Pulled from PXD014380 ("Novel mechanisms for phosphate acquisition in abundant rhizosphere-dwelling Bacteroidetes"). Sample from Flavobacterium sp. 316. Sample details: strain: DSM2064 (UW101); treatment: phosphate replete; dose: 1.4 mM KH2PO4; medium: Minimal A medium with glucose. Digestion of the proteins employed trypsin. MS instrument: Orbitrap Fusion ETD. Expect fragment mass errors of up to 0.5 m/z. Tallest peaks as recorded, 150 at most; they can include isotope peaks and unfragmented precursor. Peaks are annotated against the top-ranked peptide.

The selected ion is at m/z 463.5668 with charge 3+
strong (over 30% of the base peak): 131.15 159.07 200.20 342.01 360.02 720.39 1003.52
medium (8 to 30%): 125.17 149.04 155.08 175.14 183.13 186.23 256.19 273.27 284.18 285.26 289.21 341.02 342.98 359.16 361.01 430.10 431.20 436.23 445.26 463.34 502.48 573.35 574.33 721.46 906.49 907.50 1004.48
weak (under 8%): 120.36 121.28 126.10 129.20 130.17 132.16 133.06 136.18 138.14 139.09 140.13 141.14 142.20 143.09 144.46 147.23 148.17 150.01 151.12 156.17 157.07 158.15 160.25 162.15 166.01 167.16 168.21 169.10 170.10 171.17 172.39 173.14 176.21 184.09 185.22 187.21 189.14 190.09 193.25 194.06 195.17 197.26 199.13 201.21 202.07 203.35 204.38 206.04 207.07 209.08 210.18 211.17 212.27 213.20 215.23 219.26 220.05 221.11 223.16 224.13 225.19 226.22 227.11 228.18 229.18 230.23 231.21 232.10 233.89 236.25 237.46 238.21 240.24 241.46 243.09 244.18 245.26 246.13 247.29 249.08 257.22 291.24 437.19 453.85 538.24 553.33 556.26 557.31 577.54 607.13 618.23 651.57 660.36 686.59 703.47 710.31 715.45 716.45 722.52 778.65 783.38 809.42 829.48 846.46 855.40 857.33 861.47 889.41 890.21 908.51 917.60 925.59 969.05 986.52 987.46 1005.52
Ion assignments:
131.15: a2
158.15: y1-NH3
175.14: y1
256.19: b3-NH3
273.27: b3
289.21: y2
436.23: y3
437.19: y3 isotope
453.85: y6(2+)
502.48: y7(2+)
556.26: y4-NH3
573.35: y4
574.33: y4 isotope
720.39: y5
721.46: y5 isotope
906.49: y6
907.50: y6 isotope
1003.52: y7
1004.48: y7 isotope
Peptide: SANLPWFHFNR
Est. probability: 99%
Next best: none close
Modified residues: none
Chemical formula: C66H89N19O15
Calculated monoisotopic mass: 1387.6786 Da
Error: +0.0 ppm
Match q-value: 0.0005